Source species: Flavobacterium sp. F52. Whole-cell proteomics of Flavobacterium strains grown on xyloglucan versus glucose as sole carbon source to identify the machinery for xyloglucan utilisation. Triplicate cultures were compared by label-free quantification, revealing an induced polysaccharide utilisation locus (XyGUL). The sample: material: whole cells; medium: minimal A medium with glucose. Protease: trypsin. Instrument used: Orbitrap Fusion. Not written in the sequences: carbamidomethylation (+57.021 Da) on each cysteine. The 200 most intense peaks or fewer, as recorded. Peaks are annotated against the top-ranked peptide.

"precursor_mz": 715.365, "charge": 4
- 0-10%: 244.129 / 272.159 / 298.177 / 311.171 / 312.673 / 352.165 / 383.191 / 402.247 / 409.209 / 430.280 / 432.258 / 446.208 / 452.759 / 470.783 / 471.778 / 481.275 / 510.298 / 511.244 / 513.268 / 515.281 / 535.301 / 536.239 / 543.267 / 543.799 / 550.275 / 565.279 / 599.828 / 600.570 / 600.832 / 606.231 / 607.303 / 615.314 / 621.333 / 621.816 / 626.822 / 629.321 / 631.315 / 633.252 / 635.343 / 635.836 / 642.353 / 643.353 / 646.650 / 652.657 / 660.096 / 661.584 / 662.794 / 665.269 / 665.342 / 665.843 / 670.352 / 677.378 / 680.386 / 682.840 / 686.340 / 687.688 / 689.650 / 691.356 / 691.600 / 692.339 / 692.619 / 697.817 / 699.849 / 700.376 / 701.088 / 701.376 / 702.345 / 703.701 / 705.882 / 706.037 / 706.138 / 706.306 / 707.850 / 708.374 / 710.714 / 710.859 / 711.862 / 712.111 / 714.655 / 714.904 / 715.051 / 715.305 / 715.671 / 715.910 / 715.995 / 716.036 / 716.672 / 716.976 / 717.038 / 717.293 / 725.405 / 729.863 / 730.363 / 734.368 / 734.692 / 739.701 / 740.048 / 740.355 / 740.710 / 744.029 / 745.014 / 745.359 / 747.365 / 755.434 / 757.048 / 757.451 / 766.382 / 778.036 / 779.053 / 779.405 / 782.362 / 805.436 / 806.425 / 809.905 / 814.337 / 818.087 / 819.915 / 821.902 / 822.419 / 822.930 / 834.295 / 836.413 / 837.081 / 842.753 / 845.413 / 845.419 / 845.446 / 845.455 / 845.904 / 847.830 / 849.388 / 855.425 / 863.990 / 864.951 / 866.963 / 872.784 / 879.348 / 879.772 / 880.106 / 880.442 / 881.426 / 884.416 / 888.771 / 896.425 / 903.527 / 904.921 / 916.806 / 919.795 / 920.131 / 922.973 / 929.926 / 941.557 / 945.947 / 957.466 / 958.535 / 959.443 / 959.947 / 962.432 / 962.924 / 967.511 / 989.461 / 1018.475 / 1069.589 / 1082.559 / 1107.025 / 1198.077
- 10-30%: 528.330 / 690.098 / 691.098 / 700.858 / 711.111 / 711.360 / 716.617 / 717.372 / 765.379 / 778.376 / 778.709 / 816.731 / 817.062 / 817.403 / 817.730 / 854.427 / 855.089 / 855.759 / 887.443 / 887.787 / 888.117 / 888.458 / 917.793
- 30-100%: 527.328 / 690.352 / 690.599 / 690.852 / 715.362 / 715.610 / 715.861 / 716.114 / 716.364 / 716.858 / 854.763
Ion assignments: 715.610 = p(4+) M+1, 715.861 = p(4+) M+2, 690.599 = y25(4+) M+2, 854.763 = y23(3+) M+1, 715.362 = p(4+), 690.352 = y25(4+) M+1, 527.328 = y5, 690.852 = y25(4+) M+3, 816.731 = y22(3+), 817.062 = y22(3+) M+1, 854.427 = y23(3+), 711.360 = p-NH3(4+) M+1, 690.098 = y25(4+), 887.443 = y24(3+), 817.403 = y22(3+) M+2, 700.858 = y13(2+), 778.376 = y21(3+), 765.379 = y14(2+), 528.330 = y5 M+1, 778.709 = y21(3+) M+1, 711.111 = p-NH3(4+), 755.434 = y7, 642.353 = y6, 729.863 = b13(2+), 665.342 = b12(2+), 298.177 = b3, 778.036 = b21(3+), 919.795 = y25(3+), 920.131 = y25(3+) M+1, 635.343 = y12(2+), 710.859 = p-H2O(4+), 643.353 = y6 M+1, 959.947 = b17(2+), 665.843 = b12(2+) M+1, 821.902 = b15-H2O(2+), 692.339 = y13-NH3(2+), 1069.589 = y10, 730.363 = b13(2+) M+1, 510.298 = y5-NH3, 626.822 = y12-NH3(2+), 535.301 = y10(2+), 430.280 = y4, 470.783 = y9(2+), 739.701 = b20(3+), 312.673 = y6-H2O(2+), 599.828 = y11(2+)
Putative peptide: TPVLDNFGRDLTEMAEEGKLDPVVGR, 99%
Mods: none
Molecular formula: C123H200N34O42S
Calculated monoisotopic mass: 2857.4280 Da
Matched intensity: 48%
Bonds covered: 15 of 25
Measured neutral mass: 2857.431 Da